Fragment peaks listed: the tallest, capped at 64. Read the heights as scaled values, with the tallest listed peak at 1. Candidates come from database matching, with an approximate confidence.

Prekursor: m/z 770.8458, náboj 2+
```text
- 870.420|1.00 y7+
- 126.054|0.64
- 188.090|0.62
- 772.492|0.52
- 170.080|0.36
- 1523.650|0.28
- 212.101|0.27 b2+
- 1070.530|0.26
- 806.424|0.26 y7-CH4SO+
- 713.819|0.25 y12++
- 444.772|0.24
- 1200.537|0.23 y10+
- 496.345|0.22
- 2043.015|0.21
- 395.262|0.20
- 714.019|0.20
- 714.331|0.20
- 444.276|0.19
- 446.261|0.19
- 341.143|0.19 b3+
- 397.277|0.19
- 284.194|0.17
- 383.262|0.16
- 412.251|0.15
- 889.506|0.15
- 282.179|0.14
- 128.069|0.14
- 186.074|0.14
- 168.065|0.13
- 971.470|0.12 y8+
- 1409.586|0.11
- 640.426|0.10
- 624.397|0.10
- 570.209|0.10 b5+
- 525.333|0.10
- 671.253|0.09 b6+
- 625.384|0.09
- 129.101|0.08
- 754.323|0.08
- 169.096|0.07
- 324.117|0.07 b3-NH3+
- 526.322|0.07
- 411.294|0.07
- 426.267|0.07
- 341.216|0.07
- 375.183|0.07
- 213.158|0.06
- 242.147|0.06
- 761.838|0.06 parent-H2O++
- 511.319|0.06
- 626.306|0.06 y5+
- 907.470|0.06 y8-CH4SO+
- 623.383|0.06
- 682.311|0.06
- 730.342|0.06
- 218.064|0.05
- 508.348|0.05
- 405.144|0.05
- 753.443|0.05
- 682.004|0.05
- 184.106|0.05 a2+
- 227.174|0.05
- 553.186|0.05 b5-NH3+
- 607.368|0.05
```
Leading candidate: NPENDTPFGTM(ox)RF-(amid), very strong
Elemental formula: C66H97N19O22S; Calculated mass: 1539.6776 Da; Precursor error: -0.4 ppm; Cleavages seen: 6 of 12; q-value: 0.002; Measured neutral mass: 1539.677 Da; Order not fixed by the main ion series: N4-D5, P7-F8, G9-F13

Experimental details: Sample origin: Caenorhabditis elegans. The sample: material: whole worms (adult hermaphrodites); time: day 2 of adulthood; medium: liquid culture with E. coli OP50; extract: methanol/water/acetic acid peptide extract, delipidated, size-excluded, C18 desalted. A protease was not used on the sample before the peptides were measured. Instrument: Q Exactive.